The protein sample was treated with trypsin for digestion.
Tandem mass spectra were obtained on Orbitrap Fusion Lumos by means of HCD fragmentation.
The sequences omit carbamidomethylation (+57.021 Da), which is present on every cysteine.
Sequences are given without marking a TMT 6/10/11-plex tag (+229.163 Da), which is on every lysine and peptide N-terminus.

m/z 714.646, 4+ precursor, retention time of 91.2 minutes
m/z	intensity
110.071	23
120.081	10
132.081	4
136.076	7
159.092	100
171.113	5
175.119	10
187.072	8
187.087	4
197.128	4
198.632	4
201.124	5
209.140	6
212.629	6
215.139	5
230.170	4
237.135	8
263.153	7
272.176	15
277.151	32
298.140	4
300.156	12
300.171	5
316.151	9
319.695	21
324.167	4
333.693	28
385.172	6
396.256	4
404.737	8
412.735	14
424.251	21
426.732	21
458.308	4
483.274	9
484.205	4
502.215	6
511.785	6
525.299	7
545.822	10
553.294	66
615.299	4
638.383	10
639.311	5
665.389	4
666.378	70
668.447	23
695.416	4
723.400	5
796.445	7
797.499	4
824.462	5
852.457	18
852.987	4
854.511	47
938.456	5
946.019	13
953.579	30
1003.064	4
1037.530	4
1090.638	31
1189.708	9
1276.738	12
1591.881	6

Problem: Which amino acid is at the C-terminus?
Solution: R (arginine).

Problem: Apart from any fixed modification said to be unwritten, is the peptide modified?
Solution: No, nothing to report.

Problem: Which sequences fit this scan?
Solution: GHEIWIGEISDLSVHVGEPLGLLR
Confidence in the match: 99%

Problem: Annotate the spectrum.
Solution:
175.119: y1 +R
458.308: y4 +GLL
668.447: y6 +PL
854.511: y8 +GE
953.579: y9 +V
1090.638: y10 +H
545.822: y10^2
1189.708: y11 +V
1276.738: y12 +S
695.416: y13^2 +L
1591.881: y15 +SD
796.445: y15^2
852.987: y16^2 +I
946.019: y18^2 +GE
424.251: b2 +GH
212.629: b2^2
553.294: b3 +E
277.151: b3^2
666.378: b4 +I
333.693: b4^2
852.457: b5 +W
426.732: b5^2
483.274: b6^2 +I
511.785: b7^2 +G
396.256: a2
525.299: a3
638.383: a4
824.462: a5
171.113: internal IG
187.072: internal GE
201.124: internal IS
209.140: internal VH-CO
237.135: internal VH
272.176: internal IW-CO
298.140: internal ISD-H2O
300.156: internal IGE
300.171: internal IW
316.151: internal ISD
324.167: internal SVH
110.071: Imm-H
159.092: Imm-W
230.170: tag ion

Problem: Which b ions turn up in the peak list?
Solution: b2, b3, b4, b5, b6 and b7.

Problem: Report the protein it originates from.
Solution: Glutathione synthetase (gshB, O32463), residues 31 to 54.